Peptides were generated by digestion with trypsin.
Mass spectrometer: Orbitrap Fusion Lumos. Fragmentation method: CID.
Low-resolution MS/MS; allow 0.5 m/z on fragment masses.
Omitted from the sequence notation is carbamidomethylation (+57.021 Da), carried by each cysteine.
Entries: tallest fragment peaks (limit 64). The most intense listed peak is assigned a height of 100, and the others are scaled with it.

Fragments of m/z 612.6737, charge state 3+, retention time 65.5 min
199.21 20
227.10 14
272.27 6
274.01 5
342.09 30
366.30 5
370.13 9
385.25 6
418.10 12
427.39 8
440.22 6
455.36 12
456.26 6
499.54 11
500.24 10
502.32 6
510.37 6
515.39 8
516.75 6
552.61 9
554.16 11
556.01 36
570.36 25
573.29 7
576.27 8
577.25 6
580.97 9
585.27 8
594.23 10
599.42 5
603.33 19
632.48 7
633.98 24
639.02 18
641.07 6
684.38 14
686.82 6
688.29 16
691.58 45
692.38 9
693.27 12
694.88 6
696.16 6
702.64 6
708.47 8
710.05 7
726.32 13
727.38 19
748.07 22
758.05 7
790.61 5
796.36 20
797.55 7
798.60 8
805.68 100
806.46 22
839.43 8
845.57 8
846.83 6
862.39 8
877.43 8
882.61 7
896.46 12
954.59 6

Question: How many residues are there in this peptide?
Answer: It has 17 residues.

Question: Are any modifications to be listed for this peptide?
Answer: No.

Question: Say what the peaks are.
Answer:
* 896.46 = y8
* 556.01 = y10++
* 633.98 = y12++
* 691.58 = y13++
* 748.07 = y14++
* 805.68 = y15++
* 862.39 = y16++
* 227.10 = b2
* 342.09 = b3
* 726.32 = b7
* 839.43 = b8
* 796.36 = y15-H2O++
* 510.37 = b10-H2O++
* 688.29 = b14-H2O++
* 199.21 = a2
* 455.36 = b4 or y13-H2O+++

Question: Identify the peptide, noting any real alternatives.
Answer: {"LLDLDGVLTPTAAIHMR": "99%"}